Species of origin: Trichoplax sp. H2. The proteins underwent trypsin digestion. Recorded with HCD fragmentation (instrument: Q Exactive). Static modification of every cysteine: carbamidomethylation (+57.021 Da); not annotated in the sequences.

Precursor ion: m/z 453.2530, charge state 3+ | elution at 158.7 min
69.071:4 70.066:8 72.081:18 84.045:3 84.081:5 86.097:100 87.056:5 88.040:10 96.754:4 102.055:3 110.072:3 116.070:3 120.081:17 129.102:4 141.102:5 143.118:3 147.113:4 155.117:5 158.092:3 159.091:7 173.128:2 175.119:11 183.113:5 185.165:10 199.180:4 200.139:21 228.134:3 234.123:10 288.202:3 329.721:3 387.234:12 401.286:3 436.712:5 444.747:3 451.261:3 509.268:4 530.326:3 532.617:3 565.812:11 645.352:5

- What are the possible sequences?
  #1 NILEDDRLTIR	0.99

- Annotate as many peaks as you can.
  - imm. E-H2O, 84.045
- imm. L/I, 86.097
- a(1), 87.056
- imm. D, 88.040
- imm. E, 102.055
- y(1)-NH3, 158.092
- y(1), 175.119
- a(2), 200.139
- b(2), 228.134
- y(2), 288.202
- y(5) 2+, 329.721
- y(6) 2+, 387.234
- y(7) 2+, 444.747
- y(8) 2+, 509.268
- y(9) 2+, 565.812

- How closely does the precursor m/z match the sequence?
  Calculated m/z 453.2527 implies an error of +0.8 ppm.